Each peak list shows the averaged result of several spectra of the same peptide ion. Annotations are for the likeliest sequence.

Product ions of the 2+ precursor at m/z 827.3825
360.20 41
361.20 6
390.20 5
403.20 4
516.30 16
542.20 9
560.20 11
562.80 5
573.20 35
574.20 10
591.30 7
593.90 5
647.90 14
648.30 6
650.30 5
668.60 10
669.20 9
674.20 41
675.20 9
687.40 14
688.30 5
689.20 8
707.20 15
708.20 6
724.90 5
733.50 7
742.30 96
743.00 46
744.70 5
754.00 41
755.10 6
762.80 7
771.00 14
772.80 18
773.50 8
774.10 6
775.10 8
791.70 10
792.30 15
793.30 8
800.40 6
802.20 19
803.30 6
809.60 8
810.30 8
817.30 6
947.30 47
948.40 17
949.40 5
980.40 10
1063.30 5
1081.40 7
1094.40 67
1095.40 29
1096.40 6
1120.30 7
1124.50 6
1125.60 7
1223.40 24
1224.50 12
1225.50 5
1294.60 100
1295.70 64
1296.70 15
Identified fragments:
y3 360.20
y3 13C 361.20
a4 403.20
y4 516.30
b5-H2O 542.20
b5 560.20
y5 573.20
y5 13C 574.20
b11^2 647.90
y6 674.20
y6 13C 675.20
b6-H2O 689.20
b6 707.20
b6 13C 708.20
y12^2 742.30
b13^2 754.00
y13^2 771.00
b7-H2O 802.20
b7-H2O 13C 803.30
y7-NH3 817.30
y8 947.30
y8 13C 948.40
b8 980.40
b9-H2O 1063.30
b9 1081.40
y9 1094.40
y9 13C 1095.40
b10-H2O 1120.30
y10 1223.40
y10 13C 1224.50
b11 1294.60
b11 13C 1295.70
What it could be:
  LGPYEFIC(cam)TGRPDE 0.99
PTMs: carbamidomethylation on C8 | Calculated mass: 1652.7505 Da | Share of listed intensity explained: 74% | Backbone bonds with an ion: 10 of 13 | Order taken from the database: P3-Y4, I7-C8, P12-D13

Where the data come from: Organism: Escherichia coli. Fragmented by CID. Fragment m/z values are accurate only to about 0.5.